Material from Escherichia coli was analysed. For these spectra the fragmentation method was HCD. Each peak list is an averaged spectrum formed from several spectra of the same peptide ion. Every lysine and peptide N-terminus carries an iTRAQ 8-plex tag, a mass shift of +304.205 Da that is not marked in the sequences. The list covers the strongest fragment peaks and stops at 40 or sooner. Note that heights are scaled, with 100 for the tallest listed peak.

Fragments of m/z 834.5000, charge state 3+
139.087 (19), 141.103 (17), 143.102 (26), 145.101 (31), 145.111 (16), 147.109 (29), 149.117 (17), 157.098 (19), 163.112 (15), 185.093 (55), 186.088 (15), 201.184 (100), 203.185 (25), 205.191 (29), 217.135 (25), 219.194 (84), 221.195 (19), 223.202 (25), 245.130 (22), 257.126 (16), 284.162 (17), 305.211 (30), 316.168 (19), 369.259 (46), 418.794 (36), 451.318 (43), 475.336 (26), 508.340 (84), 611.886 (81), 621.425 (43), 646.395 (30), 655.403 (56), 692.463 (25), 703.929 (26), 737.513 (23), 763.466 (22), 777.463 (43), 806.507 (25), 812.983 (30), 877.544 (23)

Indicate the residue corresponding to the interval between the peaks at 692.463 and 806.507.
The match is asparagine (N): gap 114.044, residue mass 114.043.

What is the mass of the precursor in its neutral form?
Mass (neutral) 2500.478 Da, computed as (m/z − 1.00728) × 3.

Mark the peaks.
y1+ +K = 451.318; y2+ +G = 508.340; y3+ +L = 621.425; y4+ +A = 692.463; y5+ +N = 806.507; y6+ +A = 877.544; b1+ +K = 737.513; b1++ = 369.259; b2++ +V = 418.794; b3++ +L = 475.336; b6++ +TGD = 611.886; b7++ +S = 655.403; b8++ +P = 703.929; b9++ +F = 777.463; b10++ +A = 812.983; b7-H2O++ = 646.395; internal SP-CO = 157.098; internal SP = 185.093; internal AN = 186.088; internal PF-CO = 217.135; internal PF = 245.130; internal AAN = 257.126; internal PFA = 316.168; intact tag = 305.211

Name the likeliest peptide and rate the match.
KVLTGDSPFAANALGK
Match confidence: 99%

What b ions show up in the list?
b1, b2, b3, b6, b7, b8, b9 and b10.

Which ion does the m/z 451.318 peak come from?
m/z 451.318 is assigned as y1+, that is, the last residue (K), charge 1+.

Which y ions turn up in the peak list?
y1, y2, y3, y4, y5 and y6.